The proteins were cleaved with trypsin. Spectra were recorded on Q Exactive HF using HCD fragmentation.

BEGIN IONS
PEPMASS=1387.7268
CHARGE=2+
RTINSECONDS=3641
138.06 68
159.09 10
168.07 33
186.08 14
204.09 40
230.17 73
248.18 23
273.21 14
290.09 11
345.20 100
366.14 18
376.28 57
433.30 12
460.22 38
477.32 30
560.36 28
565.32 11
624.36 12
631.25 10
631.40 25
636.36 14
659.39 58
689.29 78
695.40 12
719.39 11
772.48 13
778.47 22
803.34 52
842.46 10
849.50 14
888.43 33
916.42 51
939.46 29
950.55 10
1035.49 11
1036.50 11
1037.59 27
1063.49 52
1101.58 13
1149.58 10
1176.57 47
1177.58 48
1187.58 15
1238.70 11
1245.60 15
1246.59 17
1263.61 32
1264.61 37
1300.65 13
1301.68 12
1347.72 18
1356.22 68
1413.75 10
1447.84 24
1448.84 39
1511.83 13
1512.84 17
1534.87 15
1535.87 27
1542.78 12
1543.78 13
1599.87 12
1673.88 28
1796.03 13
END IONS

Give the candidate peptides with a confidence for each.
{"[TMT6plex]-N[Deamidated]N[Deamidated]NDNIFLSPLSISTAFAM[Oxidation]TK[TMT6plex]": 0.95}

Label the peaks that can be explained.
376.28  y1
477.32  y2
624.36  y3
695.40  y4
842.46  y5
1101.58  y8
1511.83  y12
345.20  b1
460.22  b2
689.29  b4
803.34  b5
916.42  b6
1063.49  b7
1176.57  b8
1263.61  b9
560.36  y3-CH4SO
631.40  y4-CH4SO
778.47  y5-CH4SO
849.50  y6-CH4SO
950.55  y7-CH4SO
1037.59  y8-CH4SO
1447.84  y12-CH4SO
1534.87  y13-CH4SO
1245.60  b9-H2O
888.43  a6
1035.49  a7
230.17  cleaved tag
1036.50  a7 M+1
1177.58  b8 M+1
1246.59  b9-H2O M+1
1264.61  b9 M+1
1448.84  y12-CH4SO M+1
1512.84  y12 M+1
1535.87  y13-CH4SO M+1